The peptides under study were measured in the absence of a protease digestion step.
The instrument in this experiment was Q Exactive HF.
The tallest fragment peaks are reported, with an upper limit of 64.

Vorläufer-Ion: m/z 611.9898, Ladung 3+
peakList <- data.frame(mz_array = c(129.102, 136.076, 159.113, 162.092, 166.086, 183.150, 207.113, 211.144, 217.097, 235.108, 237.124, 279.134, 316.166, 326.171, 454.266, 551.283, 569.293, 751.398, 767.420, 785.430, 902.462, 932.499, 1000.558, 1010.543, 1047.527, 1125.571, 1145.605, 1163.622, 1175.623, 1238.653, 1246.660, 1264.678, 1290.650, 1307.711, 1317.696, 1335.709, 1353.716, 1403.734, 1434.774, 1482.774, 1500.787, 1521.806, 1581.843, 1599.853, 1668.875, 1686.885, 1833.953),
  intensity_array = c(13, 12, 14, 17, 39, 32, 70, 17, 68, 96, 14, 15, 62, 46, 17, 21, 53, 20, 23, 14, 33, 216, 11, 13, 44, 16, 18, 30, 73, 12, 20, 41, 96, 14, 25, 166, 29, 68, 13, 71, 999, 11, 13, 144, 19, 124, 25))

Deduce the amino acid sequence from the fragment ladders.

The precursor m/z of 611.9898 at charge 3+ translates to a neutral mass of 1832.948 Da.

y ladder, read from the C-terminal end, beginning with water plus a proton (19.018):
y1 166.086: +147.068 = F
y2 237.124: +71.038 = A
y ion 785.430: +548.306 = a gap of unknown composition
y ion 932.499: +147.069 = F
y ion 1047.527: +115.028 = D
y ion 1175.623: +128.096 = K
y ion 1290.650: +115.027 = D
y ion 1403.734: +113.084 = L/I
y ion 1500.787: +97.053 = P
y ion 1599.853: +99.066 = V
y ion 1686.885: +87.032 = S
What is left from the last y ion to MH+: 147.07 = F

The b-ion series, read from the N-terminus, with a start of 1.007 (one proton):
b2 235.108: +234.101 = maybe A + Y, or F + S, or H + P; order not shown
b ion 902.462: +667.354 = a gap of unknown composition
b ion 1668.875: +766.413 = a gap of unknown composition
The whole peptide (MH+ - H2O) lies 147.07 above the last b ion, matching F

Combined: FSVPLDKDF<548.306>AF. These steps give only the mass of each gap. Mass does not tell L from I, so L stands for either.

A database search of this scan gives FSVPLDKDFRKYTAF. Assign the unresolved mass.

Gap 548.306 -> RKYT (548.307)
The whole peptide comes to 1832.946 Da, against 1832.948 measured.

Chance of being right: 0.99
Matched peaks:
136.076 → imm. Y
166.086 → y(1)
183.150 → internal PL-CO
207.113 → a(2)
211.144 → internal PL
217.097 → b(2)-H2O
235.108 → b(2)
237.124 → y(2)
316.166 → b(3)-H2O
326.171 → internal PLD
454.266 → internal PLDK
569.293 → internal PLDKD
767.420 → y(6)-H2O
785.430 → y(6)
902.462 → b(8)
932.499 → y(7)
1047.527 → y(8)
1175.623 → y(9)
1290.650 → y(10)
1403.734 → y(11)
1482.774 → y(12)-H2O
1500.787 → y(12)
1581.843 → y(13)-H2O
1599.853 → y(13)
1668.875 → b(14)
1686.885 → y(14)
1833.953 → prec